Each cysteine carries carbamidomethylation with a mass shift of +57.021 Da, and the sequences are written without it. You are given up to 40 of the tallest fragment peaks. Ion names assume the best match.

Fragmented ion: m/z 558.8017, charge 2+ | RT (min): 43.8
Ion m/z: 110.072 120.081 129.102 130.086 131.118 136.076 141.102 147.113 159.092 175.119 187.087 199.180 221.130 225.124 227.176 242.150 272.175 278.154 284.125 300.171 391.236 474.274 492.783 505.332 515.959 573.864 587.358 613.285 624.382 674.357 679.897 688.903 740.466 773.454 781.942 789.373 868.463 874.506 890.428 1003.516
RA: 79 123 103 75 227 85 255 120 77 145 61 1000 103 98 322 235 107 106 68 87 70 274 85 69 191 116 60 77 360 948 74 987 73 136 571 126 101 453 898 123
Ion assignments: y1 +K at 147.11; y2 +M at 278.15; y3 +L at 391.24; y6 +PAD at 674.36; y7 +D at 789.37; y8 +T at 890.43; y9 +I at 1003.52; b2 +II at 227.18; y1-H2O at 129.10; y1-NH3 at 130.09; a2 at 199.18; internal DPA at 284.13
Putative peptide: IITDPADLMK
Conf.: secure, 99%
Mods: none; Precursor mass error: -0.7 ppm; Share of listed intensity explained: 43%; Bonds covered: 7 of 9; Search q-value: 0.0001; Measured neutral mass: 1115.589 Da; Stretches of unproven order: P5-D7
Probable second peptide in the scan: LQTVSLPVMK, charge 2, m/z 558.33; its peaks: b2 at 242.15; y4 at 474.27; y5 at 587.36; y7 at 773.45; y8 at 874.51

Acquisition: Taxonomy: Scophthalmus maximus. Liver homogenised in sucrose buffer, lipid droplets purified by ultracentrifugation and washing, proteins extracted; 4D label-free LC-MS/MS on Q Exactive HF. The sample: material: liver lipid droplets; time: 48 hours post-injection; treatment: PBS injection (control). The protease used was trypsin. Acquisition: HCD on Q Exactive HF.